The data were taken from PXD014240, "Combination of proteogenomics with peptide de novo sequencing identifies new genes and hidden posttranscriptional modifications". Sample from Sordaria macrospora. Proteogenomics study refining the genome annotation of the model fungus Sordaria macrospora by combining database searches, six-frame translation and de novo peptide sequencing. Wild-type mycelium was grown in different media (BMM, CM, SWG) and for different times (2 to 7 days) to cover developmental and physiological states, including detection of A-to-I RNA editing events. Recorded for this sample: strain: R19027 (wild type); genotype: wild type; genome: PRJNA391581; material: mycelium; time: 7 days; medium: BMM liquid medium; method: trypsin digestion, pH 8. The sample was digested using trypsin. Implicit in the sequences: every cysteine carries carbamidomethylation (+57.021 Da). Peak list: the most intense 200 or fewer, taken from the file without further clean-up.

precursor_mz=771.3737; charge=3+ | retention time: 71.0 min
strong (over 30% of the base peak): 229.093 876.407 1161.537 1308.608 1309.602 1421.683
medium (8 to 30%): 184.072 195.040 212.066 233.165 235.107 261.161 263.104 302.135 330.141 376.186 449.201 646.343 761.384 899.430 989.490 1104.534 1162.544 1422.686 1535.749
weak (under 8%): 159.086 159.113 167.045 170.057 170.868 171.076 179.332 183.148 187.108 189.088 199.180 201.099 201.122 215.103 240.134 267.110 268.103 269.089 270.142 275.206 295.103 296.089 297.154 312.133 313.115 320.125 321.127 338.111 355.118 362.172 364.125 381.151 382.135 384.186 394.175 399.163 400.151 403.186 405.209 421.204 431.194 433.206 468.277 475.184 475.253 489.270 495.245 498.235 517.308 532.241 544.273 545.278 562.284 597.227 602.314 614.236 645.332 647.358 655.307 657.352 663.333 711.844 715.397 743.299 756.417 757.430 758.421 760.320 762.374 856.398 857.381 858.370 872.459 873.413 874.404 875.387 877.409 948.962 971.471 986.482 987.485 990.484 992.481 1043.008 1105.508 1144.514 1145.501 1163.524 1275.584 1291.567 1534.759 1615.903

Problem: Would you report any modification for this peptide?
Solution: No modifications to list.

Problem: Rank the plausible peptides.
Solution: NNTSVDFILFGDIDDENQKK
Match probability: 99%
Other contenders: none

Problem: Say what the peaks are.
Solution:
1161.54 y(10)
1308.61 y(11)
1421.68 y(12)
1309.60 y(11) 13C
229.09 b(2)
876.41 y(7)
212.07 b(2)-NH3
989.49 y(8)
376.19 int(DFI)
1422.69 y(12) 13C
761.38 y(6)
1162.54 y(10) 13C
263.10 int(DF)
1104.53 y(9)
302.14 int(SVD)
330.14 b(3)
261.16 int(FI)
449.20 int(SVDF)
233.17 int(FI-CO)
646.34 y(5)
235.11 int(DF-CO)
489.27 int(DFIL)
874.40 b(8)-NH3
517.31 y(4)
362.17 int(VDF)
1144.51 y(10)-NH3
313.12 b(3)-NH3
399.16 b(4)-H2O
201.10 a(2)
760.32 b(7)-H2O
873.41 b(8)-H2O
320.13 int(FGD)
475.25 int(VDFI)
986.48 b(9)-H2O
312.13 b(3)-H2O
971.47 y(8)-H2O
1534.76 y(13)
433.21 int(LFGD)
187.11 int(SV)
1291.57 y(11)-NH3
171.08 int(TS-H2O)
215.10 int(VD)
495.25 y(8) 2+
159.11 int(SV-CO)
614.24 b(6)-NH3
877.41 y(7) 13C
987.49 b(9)-H2O 13C
400.15 b(4)-NH3
498.24 b(5)-H2O
275.21 y(2)
189.09 int(TS)
321.13 int(FGD) 13C

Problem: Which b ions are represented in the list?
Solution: b2 and b3.

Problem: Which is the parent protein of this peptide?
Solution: VWFA domain-containing protein (SMACR_00467, A0A8S9A381), residues 137 to 156.

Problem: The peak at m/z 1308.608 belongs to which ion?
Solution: The signal at m/z 1308.608 is annotated y(11): the last 11 residues (FGDIDDENQKK), charge 1+.

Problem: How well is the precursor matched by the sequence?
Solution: The calculated value is m/z 771.3729, and the resulting error is +1.1 ppm.